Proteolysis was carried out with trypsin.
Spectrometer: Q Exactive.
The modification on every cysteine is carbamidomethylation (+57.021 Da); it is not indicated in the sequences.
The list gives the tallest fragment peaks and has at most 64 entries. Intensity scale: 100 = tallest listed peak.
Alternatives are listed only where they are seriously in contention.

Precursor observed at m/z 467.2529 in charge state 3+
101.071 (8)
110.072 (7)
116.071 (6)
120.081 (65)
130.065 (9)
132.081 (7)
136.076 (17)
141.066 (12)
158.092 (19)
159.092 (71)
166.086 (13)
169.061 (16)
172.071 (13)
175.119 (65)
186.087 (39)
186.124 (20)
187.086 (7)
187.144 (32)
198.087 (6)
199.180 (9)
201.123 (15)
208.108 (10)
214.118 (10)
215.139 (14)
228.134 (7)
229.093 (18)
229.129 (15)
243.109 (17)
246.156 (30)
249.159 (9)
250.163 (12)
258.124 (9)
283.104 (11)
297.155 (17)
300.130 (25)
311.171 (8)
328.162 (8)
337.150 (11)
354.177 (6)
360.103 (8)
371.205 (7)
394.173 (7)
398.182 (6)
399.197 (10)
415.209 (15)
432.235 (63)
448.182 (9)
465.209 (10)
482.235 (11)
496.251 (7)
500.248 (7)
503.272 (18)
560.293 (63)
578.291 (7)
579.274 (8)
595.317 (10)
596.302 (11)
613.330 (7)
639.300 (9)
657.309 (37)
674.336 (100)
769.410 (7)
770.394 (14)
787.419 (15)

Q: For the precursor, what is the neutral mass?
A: 1398.737 Da, which is the difference m/z − 1.00728 multiplied by 3.

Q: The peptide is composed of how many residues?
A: 13 residues.

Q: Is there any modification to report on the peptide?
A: Nope.

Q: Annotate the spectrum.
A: 175.12 [y1 +R], 246.16 [y2 +A], 432.24 [y3 +W], 503.27 [y4 +A], 560.29 [y5 +G], 674.34 [y6 +N], 787.42 [y7 +I], 186.09 [b2 +AN], 300.13 [b3 +N], 399.20 [b4 +V], 500.25 [b5 +T], 613.33 [b6 +L], 229.13 [y2-NH3], 415.21 [y3-NH3], 208.11 [y3-NH3²⁺], 657.31 [y6-NH3], 770.39 [y7-NH3], 169.06 [b2-NH3], 283.10 [b3-NH3], 482.24 [b5-H2O], 595.32 [b6-H2O], 596.30 [b6-NH3], 158.09 [a2], 371.21 [a4], 172.07 [internal NG], 186.12 [internal NV-CO], 187.14 [internal TL-CO], 201.12 [internal VT], 214.12 [internal NV], 215.14 [internal TL], 228.13 [internal IN], 229.09 [internal NN], 243.11 [internal NGA], 258.12 [internal AW], 328.16 [internal NNV], 159.09 [W immonium]

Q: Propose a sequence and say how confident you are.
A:
1. ANNVTLINGAWAR - 99%

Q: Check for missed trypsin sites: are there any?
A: None.